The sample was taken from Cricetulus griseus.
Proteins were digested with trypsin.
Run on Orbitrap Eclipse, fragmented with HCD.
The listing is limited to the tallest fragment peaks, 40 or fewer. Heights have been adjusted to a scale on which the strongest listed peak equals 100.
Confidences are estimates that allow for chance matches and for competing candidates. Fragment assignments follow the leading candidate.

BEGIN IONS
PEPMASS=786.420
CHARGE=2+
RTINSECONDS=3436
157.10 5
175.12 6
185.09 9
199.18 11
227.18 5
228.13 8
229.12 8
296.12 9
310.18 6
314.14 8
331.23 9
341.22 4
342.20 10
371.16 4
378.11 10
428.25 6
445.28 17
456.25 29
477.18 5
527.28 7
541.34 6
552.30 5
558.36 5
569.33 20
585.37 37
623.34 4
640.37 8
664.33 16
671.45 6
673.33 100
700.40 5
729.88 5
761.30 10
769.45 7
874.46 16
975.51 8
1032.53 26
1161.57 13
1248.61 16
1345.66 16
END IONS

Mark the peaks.
y1+ +R: 175.12
y5+: 585.37
y6+ +D: 700.40
y8+ +SS: 874.46
y9+ +T: 975.51
y10+ +G: 1032.53
y11+ +E: 1161.57
y12+ +S: 1248.61
y13+ +P: 1345.66
y13++: 673.33
y14++ +L: 729.88
b2+ +LL: 227.18
y13-H2O++: 664.33
a2+: 199.18
internal PS-CO: 157.10
internal PS: 185.09
internal PSE-H2O: 296.12
internal PSE: 314.14
internal PSEG: 371.16

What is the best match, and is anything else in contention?
- LLPSEGTSSDPVTLR - 0.99

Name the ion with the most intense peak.
The m/z 673.33 peak is y13++, meaning the last 13 residues (PSEGTSSDPVTLR), charge 2+.

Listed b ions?
b2.

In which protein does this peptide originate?
E3 ubiquitin-protein ligase AMFR (Amfr, A0A8C2QKB6), residues 611 to 625; the same sequence is also encoded elsewhere (other genes: 2).

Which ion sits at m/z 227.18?
The peak at m/z 227.18 is the ion b2+, which here means the first 2 residues (LL), charge 1+.